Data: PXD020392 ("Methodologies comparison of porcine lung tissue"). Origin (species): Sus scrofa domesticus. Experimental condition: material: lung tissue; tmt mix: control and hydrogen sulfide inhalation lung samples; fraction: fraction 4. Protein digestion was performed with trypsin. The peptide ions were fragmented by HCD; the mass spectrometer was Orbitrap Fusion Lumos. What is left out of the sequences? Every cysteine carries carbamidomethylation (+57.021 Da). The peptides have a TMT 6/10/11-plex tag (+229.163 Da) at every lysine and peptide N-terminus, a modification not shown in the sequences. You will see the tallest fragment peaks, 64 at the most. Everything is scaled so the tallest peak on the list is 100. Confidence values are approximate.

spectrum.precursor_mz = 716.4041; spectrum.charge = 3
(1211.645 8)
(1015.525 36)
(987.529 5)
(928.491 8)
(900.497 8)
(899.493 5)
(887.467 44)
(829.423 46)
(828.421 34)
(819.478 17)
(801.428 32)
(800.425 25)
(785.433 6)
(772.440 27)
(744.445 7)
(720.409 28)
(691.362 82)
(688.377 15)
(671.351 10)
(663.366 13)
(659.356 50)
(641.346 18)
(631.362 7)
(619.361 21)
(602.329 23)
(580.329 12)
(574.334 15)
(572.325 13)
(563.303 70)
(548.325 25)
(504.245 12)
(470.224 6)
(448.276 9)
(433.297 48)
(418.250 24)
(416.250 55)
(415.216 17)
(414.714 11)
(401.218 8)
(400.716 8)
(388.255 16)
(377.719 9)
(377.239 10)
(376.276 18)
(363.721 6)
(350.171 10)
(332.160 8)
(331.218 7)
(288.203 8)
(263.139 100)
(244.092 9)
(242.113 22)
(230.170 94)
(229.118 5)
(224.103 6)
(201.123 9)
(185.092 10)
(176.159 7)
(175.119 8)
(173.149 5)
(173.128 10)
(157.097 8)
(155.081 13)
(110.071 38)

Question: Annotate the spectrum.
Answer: y1 = 376.276, y2 = 433.297, y3 = 548.325, y4 = 619.361, y5 = 720.409, y6 = 819.478, b1 = 331.218, b2 = 418.250, b4 = 572.325, b5 = 659.356, b6 = 772.440, b7 = 887.467, b8 = 1015.525, y4-NH3 = 602.329, b5-H2O = 641.346, b10-H2O = 1211.645, a5 = 631.362, a6 = 744.445, a8 = 987.529, internal-SPG-H2O = 224.103, internal-SPG = 242.113, internal-ADG = 244.092, internal-PGSLD = 470.224, intact tag = 230.170

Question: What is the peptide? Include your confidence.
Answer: TSPGSLDQITVVTADGK (confident, 99%)

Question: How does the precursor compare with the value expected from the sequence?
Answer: The calculated value is m/z 716.4035, and the resulting error is +0.8 ppm.